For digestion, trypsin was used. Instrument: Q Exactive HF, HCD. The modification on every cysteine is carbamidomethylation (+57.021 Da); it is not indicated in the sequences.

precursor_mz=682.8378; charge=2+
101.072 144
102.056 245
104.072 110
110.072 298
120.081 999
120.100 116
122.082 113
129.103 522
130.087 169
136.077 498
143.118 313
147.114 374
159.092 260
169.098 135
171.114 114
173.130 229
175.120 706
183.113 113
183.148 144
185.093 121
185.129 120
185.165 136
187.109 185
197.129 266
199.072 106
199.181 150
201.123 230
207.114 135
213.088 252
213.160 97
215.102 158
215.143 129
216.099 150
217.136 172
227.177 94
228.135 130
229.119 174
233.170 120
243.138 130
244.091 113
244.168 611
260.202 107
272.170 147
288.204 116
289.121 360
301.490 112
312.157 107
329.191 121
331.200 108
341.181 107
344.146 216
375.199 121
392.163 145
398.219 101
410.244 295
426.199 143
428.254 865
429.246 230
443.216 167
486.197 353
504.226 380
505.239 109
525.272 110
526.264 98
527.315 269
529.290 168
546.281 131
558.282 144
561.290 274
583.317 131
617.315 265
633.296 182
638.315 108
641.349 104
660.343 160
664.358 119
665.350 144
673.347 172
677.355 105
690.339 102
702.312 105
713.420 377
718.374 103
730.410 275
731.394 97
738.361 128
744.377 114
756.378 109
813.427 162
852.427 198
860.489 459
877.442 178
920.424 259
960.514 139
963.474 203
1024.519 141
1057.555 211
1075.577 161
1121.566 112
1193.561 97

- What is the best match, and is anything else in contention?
  1. ENPFM[Oxidation]LLEAER - 99%

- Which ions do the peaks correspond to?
  120.081 is immonium F; 175.120 is y1; 730.410 is y6; 561.290 is y9++; 617.315 is y5; 102.056 is a1; 877.442 is y7; 529.290 is y9-CH4SO++; 216.099 is a2; 1024.519 is y8; 960.514 is y8-CH4SO; 375.199 is y3; 244.091 is b2; 1121.566 is y9